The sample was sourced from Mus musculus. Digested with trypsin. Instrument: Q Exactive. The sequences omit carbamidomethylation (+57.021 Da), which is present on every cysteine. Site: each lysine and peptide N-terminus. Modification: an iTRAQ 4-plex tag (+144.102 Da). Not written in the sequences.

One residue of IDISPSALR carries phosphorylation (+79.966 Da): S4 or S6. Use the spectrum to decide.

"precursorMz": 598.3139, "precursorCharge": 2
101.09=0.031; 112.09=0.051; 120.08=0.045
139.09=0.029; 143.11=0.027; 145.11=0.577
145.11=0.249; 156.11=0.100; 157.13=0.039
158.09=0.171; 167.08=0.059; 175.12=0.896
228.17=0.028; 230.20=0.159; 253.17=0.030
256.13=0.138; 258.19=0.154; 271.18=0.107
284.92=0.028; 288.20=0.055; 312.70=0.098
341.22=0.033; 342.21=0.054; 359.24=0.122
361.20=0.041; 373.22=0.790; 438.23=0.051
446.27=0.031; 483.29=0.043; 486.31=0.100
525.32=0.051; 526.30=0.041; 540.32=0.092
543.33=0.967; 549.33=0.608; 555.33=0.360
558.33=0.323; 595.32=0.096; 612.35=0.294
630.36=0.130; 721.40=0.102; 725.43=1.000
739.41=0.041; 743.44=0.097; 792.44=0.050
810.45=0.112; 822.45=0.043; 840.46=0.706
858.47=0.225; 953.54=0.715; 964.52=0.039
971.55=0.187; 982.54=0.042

IDIS(+79.97)PSALR, modified at S4. The site that agrees with y4 at 446.27 and y5 at 543.33 is S4 and not S6.

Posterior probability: 0.99
Assigned peaks:
- y7-H3PO4, 725.43
- y5, 543.33
- y1, 175.12
- b2, 373.22
- y8-H3PO4, 840.46
- prec-H3PO4^2, 549.33
- tag ion, 145.11
- b4-H3PO4, 555.33
- y6-H3PO4, 612.35
- y1-NH3, 158.09
- a1, 230.20
- b1, 258.19
- int. PSA, 256.13
- y3, 359.24
- b7-H3PO4, 810.45
- y2-NH3, 271.18
- b3, 486.31
- y2, 288.20
- y3-NH3, 342.21
- imm R-NH3, 112.09
- y5-H2O, 525.32
- y5-NH3, 526.30
- b6-H3PO4, 739.41
- y4, 446.27